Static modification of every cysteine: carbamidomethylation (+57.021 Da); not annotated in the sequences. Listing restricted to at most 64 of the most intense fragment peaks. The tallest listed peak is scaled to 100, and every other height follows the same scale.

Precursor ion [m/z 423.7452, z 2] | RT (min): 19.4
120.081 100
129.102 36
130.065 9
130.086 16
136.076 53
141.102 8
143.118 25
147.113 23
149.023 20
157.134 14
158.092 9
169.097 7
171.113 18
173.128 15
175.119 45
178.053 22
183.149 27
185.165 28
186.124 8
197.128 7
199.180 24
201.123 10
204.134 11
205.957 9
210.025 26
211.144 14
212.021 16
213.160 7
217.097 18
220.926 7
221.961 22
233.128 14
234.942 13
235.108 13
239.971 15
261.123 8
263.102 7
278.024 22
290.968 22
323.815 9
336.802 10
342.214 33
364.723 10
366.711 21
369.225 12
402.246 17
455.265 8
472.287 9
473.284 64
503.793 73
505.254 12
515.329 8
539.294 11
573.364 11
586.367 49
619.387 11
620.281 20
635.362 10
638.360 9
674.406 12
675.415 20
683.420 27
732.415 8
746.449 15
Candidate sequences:
#1 YPLALNR: confident
Modified residues: none | Elemental formula: C39H63N11O10 | Error: -0.1 ppm | Matched intensity: 25% | Taxon: Homo sapiens | Neutral mass: 845.476 Da | Order not fixed by the main ion series: L5-N6
Assignments: 175.119: y1, 402.246: y3, 473.284: y4, 586.367: y5, 683.420: y6, 342.214: y6^2, 261.123: b2, 158.092: y1-17, 233.128: a2, 136.076: Imm-Y

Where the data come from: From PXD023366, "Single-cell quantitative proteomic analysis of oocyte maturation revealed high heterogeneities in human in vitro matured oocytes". The analysed material came from Homo sapiens. Experimental condition: material: oocyte (single cell); time: germinal vesicle stage; treatment: none (immature). The peptides result from digestion with trypsin. Instrument: Q Exactive HF, HCD.